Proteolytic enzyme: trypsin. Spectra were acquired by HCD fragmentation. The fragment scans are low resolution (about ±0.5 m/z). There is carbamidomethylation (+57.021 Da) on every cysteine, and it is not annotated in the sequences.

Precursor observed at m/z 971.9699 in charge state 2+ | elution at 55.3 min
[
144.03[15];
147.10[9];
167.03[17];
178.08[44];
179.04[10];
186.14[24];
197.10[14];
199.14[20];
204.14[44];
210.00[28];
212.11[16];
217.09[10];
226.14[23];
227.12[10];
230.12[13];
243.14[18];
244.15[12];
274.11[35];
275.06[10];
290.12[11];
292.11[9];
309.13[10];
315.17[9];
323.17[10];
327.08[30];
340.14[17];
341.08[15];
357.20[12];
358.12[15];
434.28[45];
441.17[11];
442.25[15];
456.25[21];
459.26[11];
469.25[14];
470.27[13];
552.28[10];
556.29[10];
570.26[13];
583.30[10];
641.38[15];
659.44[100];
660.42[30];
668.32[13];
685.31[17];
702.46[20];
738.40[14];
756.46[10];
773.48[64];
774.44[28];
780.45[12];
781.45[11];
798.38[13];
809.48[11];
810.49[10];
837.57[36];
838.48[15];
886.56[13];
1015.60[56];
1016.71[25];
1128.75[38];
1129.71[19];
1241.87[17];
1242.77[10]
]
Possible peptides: {"DTQNNELIEINPQTEGK": "secure"}
Modified residues: none
Precursor mass error: -1.4 ppm
Explained intensity: 56%
Identified fragments: y1 (147.10); y2-H2O (186.14); b2-H2O (199.14); y2 (204.14); b2 (217.09); y3-H2O (315.17); b3-H2O (327.08); y4 (434.28); b4-H2O (441.17); b4-NH3 (442.25); b4 (459.26); b5-NH3 (556.29); y6-H2O (641.38); y6 (659.44); y6 13C (660.42); b6-NH3 (685.31); b6 (702.46); y7-NH3 (756.46); y7 (773.48); y7 13C (774.44); b7-NH3 (798.38); y8 (886.56); y9 (1015.60); y9 13C (1016.71); y10 (1128.75); y10 13C (1129.71); y11 (1241.87); y11 13C (1242.77)